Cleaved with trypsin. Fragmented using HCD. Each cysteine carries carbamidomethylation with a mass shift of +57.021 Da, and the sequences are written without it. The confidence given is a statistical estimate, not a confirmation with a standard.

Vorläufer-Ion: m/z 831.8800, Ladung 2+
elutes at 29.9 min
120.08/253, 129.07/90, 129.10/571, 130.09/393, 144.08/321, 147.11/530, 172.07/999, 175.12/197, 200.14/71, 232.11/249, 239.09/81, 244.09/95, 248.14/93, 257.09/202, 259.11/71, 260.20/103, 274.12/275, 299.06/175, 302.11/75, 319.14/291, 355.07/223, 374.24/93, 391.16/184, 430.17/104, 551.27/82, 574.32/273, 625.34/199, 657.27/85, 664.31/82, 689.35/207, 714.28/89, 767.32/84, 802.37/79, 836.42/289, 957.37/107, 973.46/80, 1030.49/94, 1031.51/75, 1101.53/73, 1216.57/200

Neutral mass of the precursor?
The neutral mass is 1661.745 Da, from (m/z − 1.00728) × 2.

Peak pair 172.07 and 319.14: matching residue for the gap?
A gap of 147.07 fits phenylalanine (F), residue mass 147.07.

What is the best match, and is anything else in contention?
(+43.01)-QFQDAGHFDAENIK [0.99]

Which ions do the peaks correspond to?
120.08 is immonium F, 129.07 is int AG, 129.10 is y1-18, 130.09 is y1-17, 144.08 is a1, 147.11 is y1, 172.07 is b1, 244.09 is int QD, 260.20 is y2, 302.11 is b2-17, 319.14 is b2, 374.24 is y3, 391.16 is int FQD, 430.17 is b3-17, 551.27 is y10(2+), 574.32 is y5, 689.35 is y6, 836.42 is y7, 957.37 is b8-17, 973.46 is y8, 1030.49 is y9, 1101.53 is y10, 1216.57 is y11